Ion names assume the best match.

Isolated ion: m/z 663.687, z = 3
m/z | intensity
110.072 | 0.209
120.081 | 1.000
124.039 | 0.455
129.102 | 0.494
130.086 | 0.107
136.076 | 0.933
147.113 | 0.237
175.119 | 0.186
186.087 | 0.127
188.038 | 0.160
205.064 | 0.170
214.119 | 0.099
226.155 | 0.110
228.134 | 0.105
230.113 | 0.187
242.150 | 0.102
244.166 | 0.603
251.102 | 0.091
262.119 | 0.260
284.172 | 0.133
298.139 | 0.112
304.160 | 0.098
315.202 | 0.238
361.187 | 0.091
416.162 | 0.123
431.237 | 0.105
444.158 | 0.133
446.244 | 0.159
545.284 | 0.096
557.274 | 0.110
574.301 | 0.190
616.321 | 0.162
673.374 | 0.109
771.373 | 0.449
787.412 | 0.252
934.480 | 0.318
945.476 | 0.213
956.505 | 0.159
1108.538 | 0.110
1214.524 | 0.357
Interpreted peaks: 147.113 (y1 +K), 244.166 (y2 +P), 315.202 (y3 +A), 446.244 (y4 +M), 574.301 (y5 +Q), 673.374 (y6 +V), 787.412 (y7 +N), 934.480 (y8 +F), 956.505 (b10), 129.102 (y1-H2O), 130.086 (y1-NH3), 226.155 (y2-H2O), 557.274 (y5-NH3), 186.087 (internal AGG), 214.119 (internal GGV), 361.187 (internal VFN), 120.081 (imm. F)
Sequence: IKETIDAAGGVFNVQMAPK - almost certain
Mods: none | Monoisotopic mass: 1988.0401 Da | Bonds covered: 9 of 18 | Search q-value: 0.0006 | Protein: Eukaryotic translation initiation factor 2 subunit 1 (LOC118277519, Q8I6Y8) | Neutral mass: 1988.039 Da | Residues whose order the peaks leave open: I1-G10

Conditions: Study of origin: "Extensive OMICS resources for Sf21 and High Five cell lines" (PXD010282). Species in the dataset: Spodoptera frugiperda and Trichoplusia ni. Recorded for this sample: strain: Sf21; material: cells; extract: tryptic peptides, high pH reversed-phase prefractionated; method: MaxQuant Andromeda peak list, HCD FTMS. The proteins had been digested by trypsin. The software merged each recognised isotope cluster into one peak at charge 1.